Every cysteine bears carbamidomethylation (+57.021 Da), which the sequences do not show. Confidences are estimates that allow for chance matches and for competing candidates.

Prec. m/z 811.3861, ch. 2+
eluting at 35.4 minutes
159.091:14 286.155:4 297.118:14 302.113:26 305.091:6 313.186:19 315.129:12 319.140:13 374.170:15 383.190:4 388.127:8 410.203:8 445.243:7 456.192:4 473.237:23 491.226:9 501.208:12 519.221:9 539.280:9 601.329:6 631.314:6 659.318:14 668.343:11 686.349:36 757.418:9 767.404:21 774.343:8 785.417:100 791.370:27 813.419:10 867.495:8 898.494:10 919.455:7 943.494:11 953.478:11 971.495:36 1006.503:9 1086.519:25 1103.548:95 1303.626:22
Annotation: y9 (1103.55), internal PSKPEF (686.35), y6 (791.37), y2-NH3 (302.11), y9-NH3 (1086.52), internal PEFV (473.24), b12 (1303.63), internal PSK (313.19), internal PEF (374.17), imm W (159.09), internal PEFVW (659.32), y2 (319.14), b5-H2O (501.21), a5 (491.23), b5 (519.22), y8 (1006.50), internal PSKPE (539.28), b4-H2O (388.13), y6-NH3 (774.34), y7 (919.46), b3 (305.09), internal VW (286.16)
Ranked matches:
* SGCTLPSKPEFVWN | probable, 90%
Modifications: only the fixed ones | Chemical formula: C73H108N18O22S | Calculated mass: 1620.7606 Da | Backbone bonds with an ion: 6 of 13 | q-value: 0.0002 | Protein: Adenosine kinase (PPAR00522_LOCUS11291, A0A7S0YGI6) | Location: 336-349

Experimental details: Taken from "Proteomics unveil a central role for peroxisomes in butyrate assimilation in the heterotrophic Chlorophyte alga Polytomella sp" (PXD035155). The sample was prepared from Polytomella sp. SAG 198.80. The sample: strain: SAG 198.80; material: cells; medium: HBP medium with butyrate (1 gC/L); time: exponential growth phase. Cleavage enzyme: trypsin. Acquired on Q Exactive HF.